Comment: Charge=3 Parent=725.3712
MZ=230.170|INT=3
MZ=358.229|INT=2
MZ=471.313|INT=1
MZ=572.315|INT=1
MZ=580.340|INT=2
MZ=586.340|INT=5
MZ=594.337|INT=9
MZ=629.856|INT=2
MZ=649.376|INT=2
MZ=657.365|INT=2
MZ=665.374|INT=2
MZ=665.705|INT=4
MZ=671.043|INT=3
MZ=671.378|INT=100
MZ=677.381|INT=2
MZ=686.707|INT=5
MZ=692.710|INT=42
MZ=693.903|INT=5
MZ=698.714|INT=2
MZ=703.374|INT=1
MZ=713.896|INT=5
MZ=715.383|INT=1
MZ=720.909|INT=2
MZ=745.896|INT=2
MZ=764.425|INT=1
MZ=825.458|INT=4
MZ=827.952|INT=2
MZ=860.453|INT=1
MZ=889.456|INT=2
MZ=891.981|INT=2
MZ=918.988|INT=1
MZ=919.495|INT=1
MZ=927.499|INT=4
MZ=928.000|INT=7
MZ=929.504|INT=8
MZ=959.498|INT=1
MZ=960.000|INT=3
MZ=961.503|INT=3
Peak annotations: 358.229: b_1 | 471.313: b_2 | 586.340: b_3 | 715.383: b_4 | 594.337: b_6 2+ | 629.856: b_7 2+ | 703.374: b_8 2+ | 860.453: b_11 2+ | 572.315: y_5-H3PO4 | 671.378: y_6-H3PO4 | 889.456: y_8-H3PO4 | 745.896: y_11-H3PO4 2+ | 692.710: precursor-H3PO4 3+ | 230.170: whole tag
Shortlist:
* [TMT6plex]-QLDEK[TMT6plex]DAM[Oxidation]VSQLS[Phospho]R 80%
* [TMT6plex]-QLDEK[TMT6plex]DAM[Oxidation]VS[Phospho]QLSR 20%
The doubt is over which residue is modified.
Taxon: Mus musculus
Precursor neutral mass: 2173.092 Da

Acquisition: The sample was taken from Mus musculus. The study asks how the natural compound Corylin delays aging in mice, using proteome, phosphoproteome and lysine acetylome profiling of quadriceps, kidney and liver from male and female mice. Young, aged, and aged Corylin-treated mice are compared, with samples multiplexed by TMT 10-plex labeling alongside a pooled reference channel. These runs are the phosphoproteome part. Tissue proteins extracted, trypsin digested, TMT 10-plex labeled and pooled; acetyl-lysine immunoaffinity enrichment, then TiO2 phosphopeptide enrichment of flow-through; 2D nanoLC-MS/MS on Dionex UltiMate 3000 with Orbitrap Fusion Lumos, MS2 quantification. Recorded for this sample: strain: C57BL/6J; material: quadriceps muscle; extract: TiO2 phosphopeptide enrichment (acetyl-lysine flow-through); sex: male; mixed groups: young, aged, aged + Corylin, pooled reference. Digestion protease: trypsin. MS instrument: Orbitrap Fusion Lumos.